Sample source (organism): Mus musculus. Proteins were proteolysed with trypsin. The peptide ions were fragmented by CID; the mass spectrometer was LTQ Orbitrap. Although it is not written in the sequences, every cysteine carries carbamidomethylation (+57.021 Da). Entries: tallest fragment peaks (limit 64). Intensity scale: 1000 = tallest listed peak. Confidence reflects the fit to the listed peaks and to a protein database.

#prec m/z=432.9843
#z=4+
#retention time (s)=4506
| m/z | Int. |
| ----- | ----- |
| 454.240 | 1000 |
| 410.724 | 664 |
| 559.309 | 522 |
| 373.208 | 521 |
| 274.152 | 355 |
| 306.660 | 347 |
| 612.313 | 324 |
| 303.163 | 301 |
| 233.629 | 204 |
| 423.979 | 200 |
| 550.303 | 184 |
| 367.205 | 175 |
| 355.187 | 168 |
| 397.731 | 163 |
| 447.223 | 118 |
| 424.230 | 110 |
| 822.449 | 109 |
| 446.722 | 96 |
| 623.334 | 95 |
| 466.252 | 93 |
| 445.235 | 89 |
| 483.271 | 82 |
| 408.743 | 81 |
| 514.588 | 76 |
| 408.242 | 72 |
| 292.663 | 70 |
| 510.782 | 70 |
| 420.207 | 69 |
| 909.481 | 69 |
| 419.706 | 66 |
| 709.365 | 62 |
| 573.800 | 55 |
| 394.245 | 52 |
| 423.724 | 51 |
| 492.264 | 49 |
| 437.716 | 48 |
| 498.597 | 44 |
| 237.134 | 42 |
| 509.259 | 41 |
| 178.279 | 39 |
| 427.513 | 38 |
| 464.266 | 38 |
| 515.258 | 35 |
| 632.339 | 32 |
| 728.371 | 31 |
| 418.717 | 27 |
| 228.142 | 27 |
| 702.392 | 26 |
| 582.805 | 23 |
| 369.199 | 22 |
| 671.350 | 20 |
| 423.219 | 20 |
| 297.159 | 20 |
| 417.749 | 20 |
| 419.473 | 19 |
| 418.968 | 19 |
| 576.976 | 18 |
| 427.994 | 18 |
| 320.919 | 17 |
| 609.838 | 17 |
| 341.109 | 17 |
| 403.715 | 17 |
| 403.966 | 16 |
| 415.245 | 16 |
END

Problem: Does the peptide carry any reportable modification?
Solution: The answer is no.

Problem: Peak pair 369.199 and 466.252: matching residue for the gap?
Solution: A residue mass of 97.053, that of proline (P), matches the observed gap of 97.053.

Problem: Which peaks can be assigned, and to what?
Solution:
369.199,y3
466.252,y4
233.629,y4++
410.724,y8++
274.152,y8+++
454.240,y9++
303.163,y9+++
510.782,y10++
559.309,y11++
373.208,y11+++
237.134,b2
483.271,b4
612.313,b5
306.660,b5++
709.365,b6
355.187,b6++
822.449,b7
909.481,b8
582.805,b11++
632.339,b12++
445.235,y9-H2O++
550.303,y11-H2O++
573.800,b11-H2O++
623.334,b12-H2O++
576.976,precursor+++

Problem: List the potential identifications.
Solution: VHFVEPLSPTGVPGHR (prob. 99%)

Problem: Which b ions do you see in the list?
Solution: b2, b4, b5, b6, b7, b8, b11 and b12.

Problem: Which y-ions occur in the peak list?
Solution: y3, y4, y8, y9, y10 and y11.

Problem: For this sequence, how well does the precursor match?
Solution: The error is -1.5 ppm, given a calculated m/z of 432.9850.

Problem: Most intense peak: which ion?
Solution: It is y9++ at m/z 454.240: the last 9 residues (SPTGVPGHR), charge 2+.